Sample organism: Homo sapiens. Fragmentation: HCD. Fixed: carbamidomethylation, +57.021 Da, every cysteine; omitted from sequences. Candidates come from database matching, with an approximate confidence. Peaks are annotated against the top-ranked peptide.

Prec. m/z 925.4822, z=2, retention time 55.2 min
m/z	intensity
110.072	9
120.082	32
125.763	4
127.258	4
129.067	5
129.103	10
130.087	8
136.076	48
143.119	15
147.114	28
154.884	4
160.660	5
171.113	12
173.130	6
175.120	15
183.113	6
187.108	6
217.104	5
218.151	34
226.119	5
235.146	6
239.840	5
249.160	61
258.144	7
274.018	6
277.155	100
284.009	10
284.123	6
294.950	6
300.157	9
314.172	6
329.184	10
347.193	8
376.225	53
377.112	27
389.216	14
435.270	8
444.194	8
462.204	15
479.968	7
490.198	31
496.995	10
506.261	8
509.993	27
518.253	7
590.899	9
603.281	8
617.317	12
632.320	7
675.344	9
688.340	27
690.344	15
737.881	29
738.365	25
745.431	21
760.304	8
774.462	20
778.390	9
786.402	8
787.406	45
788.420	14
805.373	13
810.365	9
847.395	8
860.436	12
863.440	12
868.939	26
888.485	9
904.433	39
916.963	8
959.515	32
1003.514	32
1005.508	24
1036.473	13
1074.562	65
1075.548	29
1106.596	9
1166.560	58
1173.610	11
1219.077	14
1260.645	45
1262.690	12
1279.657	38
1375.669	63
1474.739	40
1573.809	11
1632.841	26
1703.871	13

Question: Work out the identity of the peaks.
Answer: y1-H2O (129.103) | y1-NH3 (130.087) | imm. Y (136.076) | y1 (147.114) | SV internal (187.108) | y2 (218.151) | a2 (249.160) | b2 (277.155) | VVD internal (314.172) | y3-H2O (329.184) | y3 (347.193) | b3 (376.225) | y12++ (688.340) | y13++ (737.881) | y6 (745.431) | y14-H2O++ (778.390) | y14++ (787.406) | y7 (860.436) | y15++ (868.939) | precursor-NH3++ (916.963) | y8 (959.515) | y9 (1074.562) | y10 (1173.610) | y11 (1260.645) | y12 (1375.669) | y13 (1474.739) | y14 (1573.809) | b14 (1632.841) | b15 (1703.871)

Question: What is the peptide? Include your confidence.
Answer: IYVVDSVDVDRLEEAK (confidence 0.99)

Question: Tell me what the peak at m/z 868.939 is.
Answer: m/z 868.939 is y15++: the last 15 residues (YVVDSVDVDRLEEAK), charge 2+.

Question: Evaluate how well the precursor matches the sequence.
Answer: Theoretical m/z 925.4807; mass error +1.6 ppm.

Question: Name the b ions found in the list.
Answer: b2, b3, b14 and b15.